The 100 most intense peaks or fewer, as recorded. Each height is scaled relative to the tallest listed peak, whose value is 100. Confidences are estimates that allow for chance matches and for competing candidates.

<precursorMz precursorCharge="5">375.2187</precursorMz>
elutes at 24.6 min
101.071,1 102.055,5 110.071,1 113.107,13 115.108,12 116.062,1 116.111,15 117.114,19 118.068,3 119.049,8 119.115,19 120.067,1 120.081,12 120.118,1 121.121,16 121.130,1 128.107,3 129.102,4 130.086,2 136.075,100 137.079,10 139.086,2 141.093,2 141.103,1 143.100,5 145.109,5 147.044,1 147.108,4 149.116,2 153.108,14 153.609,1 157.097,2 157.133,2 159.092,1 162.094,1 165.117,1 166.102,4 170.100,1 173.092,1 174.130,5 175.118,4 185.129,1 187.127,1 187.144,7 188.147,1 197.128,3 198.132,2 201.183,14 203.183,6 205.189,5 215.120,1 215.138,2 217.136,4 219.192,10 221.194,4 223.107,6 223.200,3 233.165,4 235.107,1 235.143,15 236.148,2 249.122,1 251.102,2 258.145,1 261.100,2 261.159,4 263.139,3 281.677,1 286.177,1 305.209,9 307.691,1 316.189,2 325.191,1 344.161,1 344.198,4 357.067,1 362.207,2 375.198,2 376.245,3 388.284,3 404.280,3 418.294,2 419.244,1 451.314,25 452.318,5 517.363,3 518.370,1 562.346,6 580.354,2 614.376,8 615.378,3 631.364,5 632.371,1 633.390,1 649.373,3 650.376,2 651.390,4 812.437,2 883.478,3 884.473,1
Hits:
- K[iTRAQ8plex]ESYAIYVYK[iTRAQ8plex] 65%
- [iTRAQ8plex]-KESYAIYVYK[iTRAQ8plex] 5%
Same sequence; the site is what is uncertain.
Measured neutral mass: 1871.057 Da
Peak assignments, taking the likeliest candidate:
ion	m/z
imm. E	102.06
reporter	113.11
reporter	115.11
reporter	116.11
reporter	117.11
reporter	119.12
reporter	120.12
reporter	121.12
imm. Y	136.08
imm. Y 13C	137.08
internal-SY-CO	223.11
internal-YA	235.11
internal-SY	251.10
b2 2+	281.68
intact tag	305.21
y2 2+	307.69
b3-H2O 2+	316.19
b3 2+	325.19
y1	451.31
y1 13C	452.32
b2	562.35
y2	614.38
y2 13C	615.38
b3-H2O	631.36
b3-H2O 13C	632.37
b3	649.37
b3 13C	650.38
b4	812.44
b5	883.48

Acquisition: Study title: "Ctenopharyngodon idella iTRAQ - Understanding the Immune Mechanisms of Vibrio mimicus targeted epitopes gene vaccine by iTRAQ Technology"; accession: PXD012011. Origin (species): Ctenopharyngodon idella. Proteolytic enzyme: trypsin. The measurements were made on Q Exactive.